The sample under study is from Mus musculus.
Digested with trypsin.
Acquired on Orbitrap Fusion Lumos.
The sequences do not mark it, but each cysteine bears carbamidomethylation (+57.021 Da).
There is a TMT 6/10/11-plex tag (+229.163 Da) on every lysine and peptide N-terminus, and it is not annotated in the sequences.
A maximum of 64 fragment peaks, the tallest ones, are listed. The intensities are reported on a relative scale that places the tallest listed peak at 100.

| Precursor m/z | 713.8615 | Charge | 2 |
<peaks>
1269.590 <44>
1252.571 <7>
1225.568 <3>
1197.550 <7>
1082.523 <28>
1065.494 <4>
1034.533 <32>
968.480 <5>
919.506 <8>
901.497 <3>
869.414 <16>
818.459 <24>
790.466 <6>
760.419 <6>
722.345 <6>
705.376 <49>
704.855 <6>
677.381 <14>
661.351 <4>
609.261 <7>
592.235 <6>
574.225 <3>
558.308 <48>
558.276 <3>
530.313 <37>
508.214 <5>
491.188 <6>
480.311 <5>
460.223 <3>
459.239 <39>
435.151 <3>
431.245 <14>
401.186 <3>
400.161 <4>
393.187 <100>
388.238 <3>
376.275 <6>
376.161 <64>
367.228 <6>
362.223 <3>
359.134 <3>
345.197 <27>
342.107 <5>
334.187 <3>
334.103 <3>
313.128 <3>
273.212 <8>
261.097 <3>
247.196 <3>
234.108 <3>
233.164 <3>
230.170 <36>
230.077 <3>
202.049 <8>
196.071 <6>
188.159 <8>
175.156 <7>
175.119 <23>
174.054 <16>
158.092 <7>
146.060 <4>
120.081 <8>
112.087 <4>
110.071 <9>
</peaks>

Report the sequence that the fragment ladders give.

The precursor at m/z 713.8615, charge 2+, has a neutral mass of 1425.708 Da.

Reading the y ions from the C-terminus, with water plus a proton (19.018) as the start:
y1 175.119: +156.101 = R
y? 393.187: +218.068 = a gap, perhaps A + M(+15.99), or M + S
y? 508.214: +115.027 = D
y? 609.261: +101.047 = T
y? 722.345: +113.084 = L/I
y? 869.414: +147.069 = F
y? 968.480: +99.066 = V
y? 1082.523: +114.043 = N
From the final y ion to the full peptide (MH+): 344.19 = D with the terminal +229.16

With a proton (1.007) as the starting point, the b ladder from the N-terminus reads:
b1 345.197: +344.190 = D with the terminal +229.16
b2 459.239: +114.042 = N
b3 558.308: +99.069 = V
b4 705.376: +147.068 = F
b5 818.459: +113.083 = L/I
b6 919.506: +101.047 = T
b7 1034.533: +115.027 = D
What remains between the final b ion and the whole peptide (MH+, less water)? 374.17 = an open gap

From these steps alone: DNVFLTD<gap 218.068>R. L = Leu or Ile.

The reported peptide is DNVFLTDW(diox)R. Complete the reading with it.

- W(diox): calculated 218.069, observed 218.068
The whole peptide comes to 1425.709 Da, against 1425.708 measured.

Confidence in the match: 0.90
Matched peaks:
393.19  y2
376.16  y2-NH3
705.38  b4
558.31  b3
459.24  b2
530.31  a3
230.17  tag ion
1034.53  b7
1082.52  y8
345.20  b1
818.46  b5
175.12  y1
869.41  y6
431.25  a2
677.38  a4
120.08  imm F
919.51  b6
158.09  y1-NH3
609.26  y4
491.19  y3-NH3
704.86  parent-H2O²⁺
722.35  y5
592.24  y4-NH3
790.47  a5
968.48  y7
508.21  y3
1065.49  y8-NH3
112.09  imm R-NH3
435.15  internal TDW(diox)
334.10  internal DW(diox)
901.50  b6-H2O